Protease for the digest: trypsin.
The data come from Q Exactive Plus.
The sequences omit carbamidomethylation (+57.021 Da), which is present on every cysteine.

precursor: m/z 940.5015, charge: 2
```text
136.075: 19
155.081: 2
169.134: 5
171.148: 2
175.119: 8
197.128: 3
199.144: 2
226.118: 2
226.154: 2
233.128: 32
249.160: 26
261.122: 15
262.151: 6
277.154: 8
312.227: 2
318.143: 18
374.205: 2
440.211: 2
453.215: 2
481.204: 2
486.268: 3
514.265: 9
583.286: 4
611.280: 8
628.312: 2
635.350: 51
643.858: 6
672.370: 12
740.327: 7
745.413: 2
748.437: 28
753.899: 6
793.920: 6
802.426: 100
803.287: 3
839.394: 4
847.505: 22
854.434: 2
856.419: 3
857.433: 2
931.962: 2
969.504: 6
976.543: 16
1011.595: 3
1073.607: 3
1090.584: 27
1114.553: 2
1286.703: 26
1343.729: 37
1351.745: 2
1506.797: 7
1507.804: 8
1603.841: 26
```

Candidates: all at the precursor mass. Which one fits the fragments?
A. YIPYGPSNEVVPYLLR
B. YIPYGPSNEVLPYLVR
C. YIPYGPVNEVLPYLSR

C, sequence YIPYGPVNEVLPYLSR.

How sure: very high
Peak assignments: y1 175.119, y2 262.151, y5 635.350, y6 748.437, y7 847.505, y8 976.543, y9 1090.584, y11 1286.703, y11++ 643.858, y12 1343.729, y12++ 672.370, y13 1506.797, y13++ 753.899, y14 1603.841, y14++ 802.426, b2 277.154, b3 374.205, y14-NH3++ 793.920, b10-H2O 1114.553, a2 249.160, int(GP) 155.081, int(PV-CO) 169.134, int(PV) 197.128, int(PY-CO) 233.128, int(PY) 261.122, int(PYG) 318.143, int(PVNE) 440.211, int(PYGPV) 514.265, int(PYGPVN) 628.312, Imm-Y 136.075, y13 isotope 1507.804